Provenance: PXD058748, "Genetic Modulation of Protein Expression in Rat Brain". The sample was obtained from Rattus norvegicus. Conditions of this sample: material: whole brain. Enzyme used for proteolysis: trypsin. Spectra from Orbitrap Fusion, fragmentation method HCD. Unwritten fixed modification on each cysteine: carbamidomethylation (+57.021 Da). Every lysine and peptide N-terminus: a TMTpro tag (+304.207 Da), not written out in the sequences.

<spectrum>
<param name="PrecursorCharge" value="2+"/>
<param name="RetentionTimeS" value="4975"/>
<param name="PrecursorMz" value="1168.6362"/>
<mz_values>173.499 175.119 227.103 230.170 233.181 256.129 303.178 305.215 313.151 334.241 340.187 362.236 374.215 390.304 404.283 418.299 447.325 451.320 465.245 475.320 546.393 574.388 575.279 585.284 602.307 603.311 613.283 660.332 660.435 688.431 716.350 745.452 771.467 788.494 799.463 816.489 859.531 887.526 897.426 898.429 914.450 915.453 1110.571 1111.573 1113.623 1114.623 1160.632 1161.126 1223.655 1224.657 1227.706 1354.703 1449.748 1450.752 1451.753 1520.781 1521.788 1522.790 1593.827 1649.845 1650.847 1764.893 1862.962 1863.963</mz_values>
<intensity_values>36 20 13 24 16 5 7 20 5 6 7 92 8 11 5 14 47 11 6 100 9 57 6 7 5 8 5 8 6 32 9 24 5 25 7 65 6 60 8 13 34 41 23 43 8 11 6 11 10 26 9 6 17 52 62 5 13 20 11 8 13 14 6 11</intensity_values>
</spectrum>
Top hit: GIVNGAAPELPVPTGGPMAGAR
P(correct): 0.99
Not ruled out: none in contention
Modifications: only the fixed ones; Chemical formula: C96[13C]7H171N27[15N]2O30S; Precursor error: -2.8 ppm; Share of listed intensity explained: 58%; Bond coverage: 15 of 21; Observed mass: 2335.258 Da
Identified fragments: 175.12 y1, 227.10 internal PE, 256.13 internal PTG, 303.18 y3, 305.22 cleaved tag, 313.15 internal PTGG, 334.24 a1, 340.19 internal PEL, 362.24 b1, 374.22 y4, 447.33 a2, 475.32 b2, 546.39 a3, 574.39 b3, 585.28 y6-NH3, 602.31 y6, 660.44 a4, 688.43 b4, 716.35 y8, 745.45 b5, 788.49 a6, 799.46 b6-NH3, 816.49 b6, 859.53 a7, 887.53 b7, 897.43 y10-NH3, 914.45 y10, 1110.57 y12, 1113.62 b9, 1223.66 y13, 1449.75 y15, 1520.78 y16